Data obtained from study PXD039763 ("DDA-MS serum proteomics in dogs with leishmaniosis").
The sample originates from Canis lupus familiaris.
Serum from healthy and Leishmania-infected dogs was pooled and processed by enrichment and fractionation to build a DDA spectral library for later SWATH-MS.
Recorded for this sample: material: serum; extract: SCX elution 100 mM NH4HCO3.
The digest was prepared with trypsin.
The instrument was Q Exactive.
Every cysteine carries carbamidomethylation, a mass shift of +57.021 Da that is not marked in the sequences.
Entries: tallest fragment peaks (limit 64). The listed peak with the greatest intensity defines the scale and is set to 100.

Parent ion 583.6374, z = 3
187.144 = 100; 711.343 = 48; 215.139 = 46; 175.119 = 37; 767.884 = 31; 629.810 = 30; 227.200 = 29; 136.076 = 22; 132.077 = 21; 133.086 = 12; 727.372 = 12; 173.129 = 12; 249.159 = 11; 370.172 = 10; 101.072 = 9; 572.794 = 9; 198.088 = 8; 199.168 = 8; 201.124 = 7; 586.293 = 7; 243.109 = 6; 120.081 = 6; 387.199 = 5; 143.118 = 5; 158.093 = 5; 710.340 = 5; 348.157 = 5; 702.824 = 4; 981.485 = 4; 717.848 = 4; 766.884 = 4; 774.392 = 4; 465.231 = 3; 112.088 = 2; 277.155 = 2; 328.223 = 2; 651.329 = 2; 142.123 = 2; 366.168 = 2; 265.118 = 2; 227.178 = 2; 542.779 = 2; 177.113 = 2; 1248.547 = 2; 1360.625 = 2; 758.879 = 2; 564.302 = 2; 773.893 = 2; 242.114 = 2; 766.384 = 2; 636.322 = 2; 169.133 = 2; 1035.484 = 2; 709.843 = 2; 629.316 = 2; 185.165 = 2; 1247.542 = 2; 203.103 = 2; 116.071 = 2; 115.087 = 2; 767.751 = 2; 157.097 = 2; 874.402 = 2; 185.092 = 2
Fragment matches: 175.119: y1 +R | 387.199: y3 +PD | 727.372: y7 | 542.779: y10^2 +SNR | 586.293: y11^2 +S | 629.810: y12^2 +S | 711.343: y13^2 +Y | 767.884: y14^2 +I | 215.139: b2 +TL | 328.223: b3 +I | 158.093: y1-NH3 | 370.172: y3-NH3 | 702.824: y13-NH3^2 | 758.879: y14-H2O^2 | 187.144: a2 | 157.097: int. GV | 185.092: int. PS | 227.178: int. LI | 242.114: int. PSG | 249.159: int. IY-CO | 277.155: int. IY | 112.088: imm. R-NH3 | 136.076: imm. Y
Proposed sequence: TLIYSSSNRPSGVPDR - 65% or TIIYSSSNRPSGVPDR - 30%